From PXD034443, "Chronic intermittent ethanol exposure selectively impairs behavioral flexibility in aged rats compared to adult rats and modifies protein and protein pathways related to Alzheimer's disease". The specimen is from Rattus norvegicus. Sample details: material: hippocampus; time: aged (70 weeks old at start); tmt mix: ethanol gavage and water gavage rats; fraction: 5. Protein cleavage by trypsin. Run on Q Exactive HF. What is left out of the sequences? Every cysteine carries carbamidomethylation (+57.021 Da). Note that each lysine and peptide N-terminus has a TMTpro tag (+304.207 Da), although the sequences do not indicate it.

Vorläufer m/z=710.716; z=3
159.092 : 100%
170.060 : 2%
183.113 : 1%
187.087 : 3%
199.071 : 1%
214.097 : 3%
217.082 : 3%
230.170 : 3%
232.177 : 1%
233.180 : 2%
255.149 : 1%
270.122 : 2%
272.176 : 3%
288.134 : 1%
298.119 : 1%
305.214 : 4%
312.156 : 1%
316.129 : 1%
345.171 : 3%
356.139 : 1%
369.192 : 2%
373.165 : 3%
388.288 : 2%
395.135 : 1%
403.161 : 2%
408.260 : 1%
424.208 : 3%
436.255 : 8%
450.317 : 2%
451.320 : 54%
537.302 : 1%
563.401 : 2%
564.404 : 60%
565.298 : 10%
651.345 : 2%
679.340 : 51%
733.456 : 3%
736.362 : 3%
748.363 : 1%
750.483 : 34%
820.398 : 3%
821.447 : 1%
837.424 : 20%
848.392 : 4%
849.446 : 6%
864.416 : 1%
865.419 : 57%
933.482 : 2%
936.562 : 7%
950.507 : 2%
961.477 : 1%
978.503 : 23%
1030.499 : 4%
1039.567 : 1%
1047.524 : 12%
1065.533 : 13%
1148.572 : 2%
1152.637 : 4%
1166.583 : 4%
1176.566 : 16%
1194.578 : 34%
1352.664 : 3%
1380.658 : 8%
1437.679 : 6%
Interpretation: MENWLSEWWLK
Confidence: very high
Modified residues: only the fixed ones; Formula: C89[13C]14H150N18[15N]4O24S; Monoisotopic mass: 2129.1265 Da; Share of listed intensity explained: 89%; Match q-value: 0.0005; Precursor neutral mass: 2129.126 Da; Residues the ladder does not order: none
Labelled peaks:
m/z 159.092: W immonium
m/z 199.071: internal-SE-H2O
m/z 217.082: internal-SE
m/z 288.134: internal-EW-CO
m/z 298.119: internal-EW-H2O
m/z 305.214: tag ion
m/z 316.129: internal-EW
m/z 345.171: internal-WW-CO
m/z 373.165: internal-WW
m/z 403.161: internal-SEW
m/z 408.260: a1
m/z 436.255: b1
m/z 451.320: y1
m/z 537.302: a2
m/z 564.404: y2
m/z 565.298: b2
m/z 651.345: a3
m/z 679.340: b3
m/z 733.456: y3-NH3
m/z 750.483: y3
m/z 837.424: a4
m/z 848.392: b4-NH3
m/z 865.419: b4
m/z 936.562: y4
m/z 950.507: a5
m/z 961.477: b5-NH3
m/z 978.503: b5
m/z 1047.524: b6-H2O
m/z 1065.533: b6
m/z 1152.637: y6
m/z 1166.583: a7
m/z 1176.566: b7-H2O
m/z 1194.578: b7
m/z 1352.664: a8
m/z 1380.658: b8